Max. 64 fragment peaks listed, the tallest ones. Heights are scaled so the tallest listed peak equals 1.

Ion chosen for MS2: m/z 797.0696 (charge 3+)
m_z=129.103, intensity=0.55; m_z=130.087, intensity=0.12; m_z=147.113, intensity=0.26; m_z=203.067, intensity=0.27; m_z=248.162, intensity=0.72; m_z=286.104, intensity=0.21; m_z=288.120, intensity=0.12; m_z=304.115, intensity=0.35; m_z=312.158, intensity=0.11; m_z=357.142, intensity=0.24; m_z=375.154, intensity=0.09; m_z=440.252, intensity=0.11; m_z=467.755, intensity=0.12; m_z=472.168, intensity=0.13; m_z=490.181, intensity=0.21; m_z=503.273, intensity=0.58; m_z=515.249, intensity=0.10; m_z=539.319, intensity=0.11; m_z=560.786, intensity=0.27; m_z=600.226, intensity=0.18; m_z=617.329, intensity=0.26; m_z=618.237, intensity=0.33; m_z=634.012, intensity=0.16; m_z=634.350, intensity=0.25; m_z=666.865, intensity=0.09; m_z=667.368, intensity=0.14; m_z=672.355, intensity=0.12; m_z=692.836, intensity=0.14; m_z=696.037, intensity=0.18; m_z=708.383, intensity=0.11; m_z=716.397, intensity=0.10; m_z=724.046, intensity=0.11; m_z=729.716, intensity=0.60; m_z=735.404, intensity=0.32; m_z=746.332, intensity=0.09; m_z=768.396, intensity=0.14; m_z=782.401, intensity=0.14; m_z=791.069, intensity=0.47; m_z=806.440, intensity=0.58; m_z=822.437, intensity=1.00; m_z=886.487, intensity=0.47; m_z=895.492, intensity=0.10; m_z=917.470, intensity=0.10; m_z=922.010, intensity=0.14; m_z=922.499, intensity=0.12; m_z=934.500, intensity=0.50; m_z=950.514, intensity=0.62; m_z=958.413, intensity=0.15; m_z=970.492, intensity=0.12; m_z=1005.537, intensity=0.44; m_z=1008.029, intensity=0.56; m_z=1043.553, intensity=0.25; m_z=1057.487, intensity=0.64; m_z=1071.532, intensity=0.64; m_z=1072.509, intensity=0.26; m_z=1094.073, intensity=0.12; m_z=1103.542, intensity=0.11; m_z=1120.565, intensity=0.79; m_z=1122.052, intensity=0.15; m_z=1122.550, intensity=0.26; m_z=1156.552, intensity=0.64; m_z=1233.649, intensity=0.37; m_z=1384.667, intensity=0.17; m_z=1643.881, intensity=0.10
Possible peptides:
* SDTADGAKPDVVIDAQATRTETK (very high)
PTMs: none | Error: +4.2 ppm | Share of listed intensity explained: 91% | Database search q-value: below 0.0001 | Taxon: Nitratidesulfovibrio vulgaris | Observed mass: 2388.187 Da | Stretches of unproven order: S1-D2, P9-D10, R19-E21
Peak annotations: 129.103 (y1-H2O) | 130.087 (y1-NH3) | 147.113 (y1) | 203.067 (b2) | 248.162 (y2) | 286.104 (b3-H2O) | 288.120 (int. DTA) | 304.115 (b3) | 312.158 (int. PDV) | 357.142 (b4-H2O) | 375.154 (b4) | 440.252 (int. KPDV) | 467.755 (y8 2+) | 472.168 (b5-H2O) | 490.181 (b5) | 503.273 (y9 2+) | 560.786 (y10 2+) | 600.226 (b7-H2O) | 617.329 (y11 2+) | 618.237 (b7) | 634.350 (y5) | 666.865 (y12 2+) | 667.368 (y12 2+ isotope) | 692.836 (b14 2+) | 696.037 (y20 3+) | 716.397 (y13 2+) | 729.716 (y21 3+) | 735.404 (y6) | 746.332 (b8) | 791.069 (prec-H2O 3+) | 806.440 (y7) | 822.437 (y15 2+) | 886.487 (y16 2+) | 917.470 (y8-NH3) | 922.010 (y17 2+) | 934.500 (y8) | 950.514 (y18 2+) | 958.413 (b10) | 1005.537 (y9) | 1008.029 (y19 2+) | 1043.553 (y20 2+) | 1057.487 (b11) | 1071.532 (b21 2+) | 1094.073 (y21 2+) | 1103.542 (y10-NH3) | 1120.565 (y10) | 1122.052 (b22 2+) | 1122.550 (b22 2+ isotope) | 1156.552 (b12) | 1233.649 (y11) | 1384.667 (b14) | 1643.881 (y15)

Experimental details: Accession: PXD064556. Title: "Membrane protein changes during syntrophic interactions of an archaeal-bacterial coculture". The study covers Nitratidesulfovibrio vulgaris str. Hildenborough and Methanococcus maripaludis S2. Experimental condition: material: whole cells; medium: CCMA medium, anaerobic, 37 °C; time: stationary phase. Proteins were digested with trypsin. Peptides were fragmented with HCD and the spectra were recorded on Orbitrap Exploris 480.